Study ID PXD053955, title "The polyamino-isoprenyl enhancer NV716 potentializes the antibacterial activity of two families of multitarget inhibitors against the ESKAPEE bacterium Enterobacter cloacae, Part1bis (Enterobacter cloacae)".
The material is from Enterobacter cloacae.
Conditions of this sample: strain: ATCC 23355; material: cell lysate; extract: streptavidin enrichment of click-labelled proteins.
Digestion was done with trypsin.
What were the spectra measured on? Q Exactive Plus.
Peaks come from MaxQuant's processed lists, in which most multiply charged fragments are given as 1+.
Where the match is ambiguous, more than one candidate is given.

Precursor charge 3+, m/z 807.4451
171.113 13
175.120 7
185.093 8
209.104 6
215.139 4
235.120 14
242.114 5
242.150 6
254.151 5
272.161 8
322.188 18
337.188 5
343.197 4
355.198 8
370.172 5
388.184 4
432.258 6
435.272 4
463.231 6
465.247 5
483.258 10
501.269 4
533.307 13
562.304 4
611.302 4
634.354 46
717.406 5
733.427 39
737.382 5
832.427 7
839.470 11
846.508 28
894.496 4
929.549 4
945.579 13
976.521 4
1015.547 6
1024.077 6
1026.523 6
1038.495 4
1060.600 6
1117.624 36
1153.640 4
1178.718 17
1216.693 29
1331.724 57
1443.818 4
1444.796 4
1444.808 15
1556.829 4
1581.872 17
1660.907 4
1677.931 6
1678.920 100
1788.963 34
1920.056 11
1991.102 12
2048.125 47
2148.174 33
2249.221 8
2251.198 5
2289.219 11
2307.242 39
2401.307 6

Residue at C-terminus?
Arginine, symbol R.

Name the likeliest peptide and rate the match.
IGTTGAIQPHIN(+0.98)VGDVLVTTASVR - firm, 98%

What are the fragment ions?
mz,ion
171.11,b2
175.12,y1
235.12,internal PH
242.15,internal IQ
254.15,b3-H2O
272.16,b3
343.20,internal TGAI
355.20,b4-H2O
432.26,y4
463.23,internal PHIN(+0.98)
465.25,internal HIN(+0.98)V
483.26,b6-H2O
501.27,b6
533.31,y5
562.30,internal PHIN(+0.98)V
634.35,y6
733.43,y7
839.47,b9
846.51,y8
945.58,y9
976.52,b10
1060.60,y10
1117.62,y11
1216.69,y12
1331.72,y13
1444.80,y14
1581.87,y15
1660.91,y16-H2O
1678.92,y16
1788.96,y17-H2O
1920.06,y18
1991.10,y19
2048.13,y20
2289.22,y23-H2O
2307.24,y23

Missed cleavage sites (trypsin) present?
None present.

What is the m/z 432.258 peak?
What appears at m/z 432.258 is y4, namely the last 4 residues (ASVR), charge 1+.

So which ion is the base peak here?
The m/z 1678.920 peak is y16, meaning the last 16 residues (PHINVGDVLVTTASVR), charge 1+.

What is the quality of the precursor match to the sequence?
Calculated m/z 807.4430 implies an error of +2.6 ppm.